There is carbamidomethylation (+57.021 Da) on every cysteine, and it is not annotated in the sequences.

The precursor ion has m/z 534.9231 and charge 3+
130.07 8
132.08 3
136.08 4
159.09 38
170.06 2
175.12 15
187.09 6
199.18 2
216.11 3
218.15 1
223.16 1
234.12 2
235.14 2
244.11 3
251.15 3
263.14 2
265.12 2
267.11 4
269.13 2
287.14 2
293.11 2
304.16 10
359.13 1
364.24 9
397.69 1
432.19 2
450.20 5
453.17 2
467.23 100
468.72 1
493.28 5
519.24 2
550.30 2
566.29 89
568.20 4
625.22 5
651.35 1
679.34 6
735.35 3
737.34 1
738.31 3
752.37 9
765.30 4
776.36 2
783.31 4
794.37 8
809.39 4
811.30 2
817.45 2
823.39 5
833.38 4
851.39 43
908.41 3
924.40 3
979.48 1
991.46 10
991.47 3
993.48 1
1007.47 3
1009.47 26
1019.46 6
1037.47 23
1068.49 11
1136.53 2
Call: LLHEGEDGWVYER, probability 99%
Monoisotopic mass: 1601.7474 Da
Share of listed intensity explained: 84%
Protein: pyridoxal 5'-phosphate synthase (LOC113498462, A0A7E5W0W5)
Protein's organism: Trichoplusia ni
Peak identities: 136.08 Imm-Y; 159.09 Imm-W; 175.12 y1; 199.18 a2; 216.11 internal-GW-CO; 223.16 internal-LH-CO; 234.12 y3++; 235.14 internal-VY-CO; 244.11 internal-GW; 251.15 internal-LH; 263.14 internal-VY; 265.12 internal-YE-CO; 267.11 internal-HE; 287.14 y2-NH3; 293.11 internal-YE; 304.16 y2; 359.13 internal-DGW; 364.24 b3; 397.69 b7++; 450.20 y3-NH3; 453.17 internal-HEGE; 467.23 y3; 493.28 b4; 519.24 b9++; 550.30 b5; 566.29 y4; 651.35 a6; 679.34 b6; 735.35 y5-NH3; 752.37 y5; 776.36 b7-H2O; 794.37 b7; 809.39 y6; 823.39 a8; 833.38 b8-H2O; 851.39 b8; 1009.47 a9; 1019.46 b9-H2O; 1037.47 b9; 1136.53 b10

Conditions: The study covers Spodoptera frugiperda and Trichoplusia ni. Experimental condition: strain: High Five; material: cells; extract: tryptic peptides, high pH reversed-phase prefractionated; method: MaxQuant Andromeda peak list, HCD FTMS. Protein cleavage by trypsin. Multiply charged fragments may be listed at their singly charged m/z, since the data were charge-deconvoluted.